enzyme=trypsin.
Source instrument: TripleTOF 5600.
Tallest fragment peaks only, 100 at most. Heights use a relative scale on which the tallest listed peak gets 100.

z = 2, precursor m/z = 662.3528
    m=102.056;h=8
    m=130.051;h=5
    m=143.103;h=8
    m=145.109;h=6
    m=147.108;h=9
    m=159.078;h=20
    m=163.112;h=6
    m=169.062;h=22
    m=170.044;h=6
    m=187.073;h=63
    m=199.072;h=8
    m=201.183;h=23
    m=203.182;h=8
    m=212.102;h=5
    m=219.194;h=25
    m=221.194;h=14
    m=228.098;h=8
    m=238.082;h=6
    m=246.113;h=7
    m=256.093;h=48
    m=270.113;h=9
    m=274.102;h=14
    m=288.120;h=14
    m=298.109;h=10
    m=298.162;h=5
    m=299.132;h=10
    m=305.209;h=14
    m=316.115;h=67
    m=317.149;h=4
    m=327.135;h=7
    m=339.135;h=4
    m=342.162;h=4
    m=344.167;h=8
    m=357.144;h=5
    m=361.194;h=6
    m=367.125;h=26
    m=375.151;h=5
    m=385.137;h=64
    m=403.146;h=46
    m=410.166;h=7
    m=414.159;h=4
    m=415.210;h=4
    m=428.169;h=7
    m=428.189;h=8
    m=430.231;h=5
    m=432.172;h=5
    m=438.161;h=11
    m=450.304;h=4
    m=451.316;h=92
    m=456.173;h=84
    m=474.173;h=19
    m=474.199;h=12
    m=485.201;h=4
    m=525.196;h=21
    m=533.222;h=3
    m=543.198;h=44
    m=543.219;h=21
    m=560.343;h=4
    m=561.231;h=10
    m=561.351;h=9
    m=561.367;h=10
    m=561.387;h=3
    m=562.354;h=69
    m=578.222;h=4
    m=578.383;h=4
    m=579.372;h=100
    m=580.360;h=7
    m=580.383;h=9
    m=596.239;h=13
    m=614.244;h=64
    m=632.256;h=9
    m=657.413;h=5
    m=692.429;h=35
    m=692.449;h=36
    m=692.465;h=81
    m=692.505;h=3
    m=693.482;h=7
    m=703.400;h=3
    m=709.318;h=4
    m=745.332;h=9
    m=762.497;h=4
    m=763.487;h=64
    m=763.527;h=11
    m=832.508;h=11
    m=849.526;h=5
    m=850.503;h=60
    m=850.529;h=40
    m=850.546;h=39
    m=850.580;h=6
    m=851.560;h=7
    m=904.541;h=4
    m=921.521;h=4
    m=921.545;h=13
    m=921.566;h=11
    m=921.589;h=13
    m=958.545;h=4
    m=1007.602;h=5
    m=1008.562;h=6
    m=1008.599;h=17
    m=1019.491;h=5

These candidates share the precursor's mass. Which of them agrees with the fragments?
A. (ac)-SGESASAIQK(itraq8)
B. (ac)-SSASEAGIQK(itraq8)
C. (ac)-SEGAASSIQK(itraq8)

Option A, (ac)-SGESASAIQK(itraq8). Matched b and y ion counts: 13 for A, 8 for B and 8 for C.

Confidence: almost certain
Fragment annotation:
451.316  y_1
579.372  y_2
692.465  y_3
763.487  y_4
850.529  y_5
921.566  y_6
1008.599  y_7
130.051  b_1
187.073  b_2
316.115  b_3
403.146  b_4
632.256  b_7
745.332  b_8
561.367  y_2-18
562.354  y_2-17
832.508  y_5-18
904.541  y_6-17
169.062  b_2-18
298.109  b_3-18
385.137  b_4-18
456.173  b_5-18
543.198  b_6-18
614.244  b_7-18
102.056  a_1
159.078  a_2
288.120  a_3
375.151  a_4
256.093  internal-GES-18
274.102  internal-GES